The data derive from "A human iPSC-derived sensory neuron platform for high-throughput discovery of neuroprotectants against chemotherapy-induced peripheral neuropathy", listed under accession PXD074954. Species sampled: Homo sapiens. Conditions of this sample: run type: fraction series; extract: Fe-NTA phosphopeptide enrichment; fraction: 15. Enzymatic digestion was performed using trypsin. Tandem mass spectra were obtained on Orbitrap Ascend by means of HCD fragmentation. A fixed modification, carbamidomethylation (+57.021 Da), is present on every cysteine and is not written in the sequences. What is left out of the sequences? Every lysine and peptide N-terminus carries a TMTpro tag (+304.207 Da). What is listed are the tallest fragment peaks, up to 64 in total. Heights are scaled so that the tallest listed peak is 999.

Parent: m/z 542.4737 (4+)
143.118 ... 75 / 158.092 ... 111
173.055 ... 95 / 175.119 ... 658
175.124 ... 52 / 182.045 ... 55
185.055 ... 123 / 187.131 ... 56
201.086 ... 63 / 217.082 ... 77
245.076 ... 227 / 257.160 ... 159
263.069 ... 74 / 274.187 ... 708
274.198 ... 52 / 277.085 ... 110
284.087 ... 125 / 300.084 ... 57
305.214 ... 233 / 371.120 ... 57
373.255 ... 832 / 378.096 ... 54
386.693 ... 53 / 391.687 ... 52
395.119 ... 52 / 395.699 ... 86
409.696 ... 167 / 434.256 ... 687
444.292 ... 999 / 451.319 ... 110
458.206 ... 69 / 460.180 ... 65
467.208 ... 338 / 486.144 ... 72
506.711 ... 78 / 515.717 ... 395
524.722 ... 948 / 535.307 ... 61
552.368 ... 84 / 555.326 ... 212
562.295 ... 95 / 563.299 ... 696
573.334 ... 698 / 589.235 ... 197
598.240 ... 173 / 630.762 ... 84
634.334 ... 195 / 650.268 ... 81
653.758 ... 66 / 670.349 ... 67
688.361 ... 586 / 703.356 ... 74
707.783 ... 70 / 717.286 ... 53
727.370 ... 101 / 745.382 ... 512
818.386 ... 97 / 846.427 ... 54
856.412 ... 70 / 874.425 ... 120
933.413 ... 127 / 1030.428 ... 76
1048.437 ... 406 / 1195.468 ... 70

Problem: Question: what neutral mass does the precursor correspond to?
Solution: By the relation M = (m/z − 1.00728) × 4, M is 2165.866 Da.

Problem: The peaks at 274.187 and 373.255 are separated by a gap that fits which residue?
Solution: The step is 99.068; valine (V) has residue mass 99.068 and matches it.

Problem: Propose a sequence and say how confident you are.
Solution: EEAS[+79.9663]DDDM[+15.9949]EGDEAVVR, probability 0.99

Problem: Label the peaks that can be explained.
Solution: 158.09 is y1-NH3, 173.06 is int(GD), 175.12 is y1, 187.13 is y3(2+), 201.09 is int(EA), 217.08 is int(DE-CO), 245.08 is int(DE), 257.16 is y2-NH3, 263.07 is int(DM[+15.9949]), 274.19 is y2, 277.09 is int(M[+15.9949]E), 305.21 is tag ion, 373.26 is y3, 378.10 is int(DDM[+15.9949]), 434.26 is b1, 444.29 is y4, 535.31 is a2, 555.33 is y5-H2O, 563.30 is b2, 573.33 is y5, 634.33 is b3, 670.35 is y6-H2O, 688.36 is y6, 703.36 is b4-H3PO4, 727.37 is y7-H2O, 745.38 is y7, 818.39 is b5-H3PO4, 856.41 is y8-H2O, 874.43 is y8, 933.41 is b6-H3PO4, 1048.44 is b7-H3PO4, 1195.47 is b8-H3PO4

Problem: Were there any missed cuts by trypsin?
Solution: Missed cleavages: none.

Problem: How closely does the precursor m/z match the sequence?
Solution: The calculated m/z equals 542.4731; accordingly, the error equals +1.1 ppm.